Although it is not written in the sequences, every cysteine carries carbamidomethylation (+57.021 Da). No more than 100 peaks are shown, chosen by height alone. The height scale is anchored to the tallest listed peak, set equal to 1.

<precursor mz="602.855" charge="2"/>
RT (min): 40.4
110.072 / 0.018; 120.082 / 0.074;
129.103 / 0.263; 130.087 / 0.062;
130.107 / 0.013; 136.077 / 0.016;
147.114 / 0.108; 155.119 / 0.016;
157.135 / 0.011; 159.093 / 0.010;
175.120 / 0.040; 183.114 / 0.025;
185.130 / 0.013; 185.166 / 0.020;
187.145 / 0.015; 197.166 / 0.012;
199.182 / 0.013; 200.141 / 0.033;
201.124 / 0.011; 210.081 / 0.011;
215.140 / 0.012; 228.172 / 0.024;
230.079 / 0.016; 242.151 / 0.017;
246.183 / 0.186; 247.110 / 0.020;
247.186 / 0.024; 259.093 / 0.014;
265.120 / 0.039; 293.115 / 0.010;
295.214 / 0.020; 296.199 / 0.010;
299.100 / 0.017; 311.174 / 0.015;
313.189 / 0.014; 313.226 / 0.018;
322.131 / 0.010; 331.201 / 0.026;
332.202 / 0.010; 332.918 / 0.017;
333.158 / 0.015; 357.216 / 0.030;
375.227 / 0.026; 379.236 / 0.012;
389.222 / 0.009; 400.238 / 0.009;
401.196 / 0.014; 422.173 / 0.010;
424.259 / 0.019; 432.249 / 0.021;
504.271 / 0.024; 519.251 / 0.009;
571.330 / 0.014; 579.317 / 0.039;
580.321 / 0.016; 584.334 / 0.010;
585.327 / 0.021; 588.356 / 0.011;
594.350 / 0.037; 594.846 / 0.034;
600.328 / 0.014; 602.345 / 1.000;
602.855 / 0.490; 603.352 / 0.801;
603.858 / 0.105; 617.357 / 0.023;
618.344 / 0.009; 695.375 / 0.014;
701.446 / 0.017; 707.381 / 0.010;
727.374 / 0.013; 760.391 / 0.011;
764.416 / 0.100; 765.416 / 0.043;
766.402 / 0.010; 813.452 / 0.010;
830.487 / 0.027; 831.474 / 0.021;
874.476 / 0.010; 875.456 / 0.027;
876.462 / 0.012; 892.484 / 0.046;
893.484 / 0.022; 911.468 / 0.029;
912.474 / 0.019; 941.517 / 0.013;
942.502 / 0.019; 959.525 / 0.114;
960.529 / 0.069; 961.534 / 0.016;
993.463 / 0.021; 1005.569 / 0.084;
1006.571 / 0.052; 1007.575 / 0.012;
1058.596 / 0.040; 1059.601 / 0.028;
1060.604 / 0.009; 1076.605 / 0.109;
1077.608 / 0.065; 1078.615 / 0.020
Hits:
1. KALQFLEEVK	99%
PTMs: none
Share of listed intensity explained: 46%
Cleavages seen: 8 of 9
Protein: T-complex protein 1 subunit zeta (CCT6A, P40227)
Location: 129-138
Protein's organism: Homo sapiens
Neutral mass: 1203.695 Da
Peak annotations: 120.082 is Imm-F | 129.103 is y1-H2O+ | 130.087 is y1-NH3+ | 130.107 is y1-H2O+ 13C | 147.114 is y1+ | 157.135 is internal AL-CO | 183.114 is b2-NH3+ | 185.130 is internal AL | 200.141 is b2+ | 228.172 is y2-H2O+ | 242.151 is internal LQ | 246.183 is y2+ | 247.186 is y2+ 13C | 259.093 is internal EE | 295.214 is b3-H2O+ | 296.199 is b3-NH3+ | 313.189 is internal ALQ | 313.226 is b3+ | 357.216 is y3-H2O+ | 375.227 is y3+ | 389.222 is internal LQF | 424.259 is b4-NH3+ | 504.271 is y4+ | 519.251 is internal FLEE | 571.330 is b5-NH3+ | 588.356 is b5+ | 600.328 is y5-NH3+ | 602.855 is p++ | 617.357 is y5+ | 701.446 is b6+ | 813.452 is b7-NH3+ | 830.487 is b7+ | 874.476 is y7-H2O+ | 875.456 is y7-NH3+ | 876.462 is y7-NH3+ 13C | 892.484 is y7+ | 893.484 is y7+ 13C | 941.517 is b8-H2O+ | 942.502 is b8-NH3+ | 959.525 is b8+ | 960.529 is b8+ 13C | 961.534 is b8+ 13C2 | 1005.569 is y8+ | 1006.571 is y8+ 13C | 1007.575 is y8+ 13C2 | 1058.596 is b9+ | 1059.601 is b9+ 13C | 1060.604 is b9+ 13C2 | 1076.605 is y9+ | 1077.608 is y9+ 13C | 1078.615 is y9+ 13C2

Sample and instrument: Material from Homo sapiens was analysed. Ion dissociation was performed by HCD.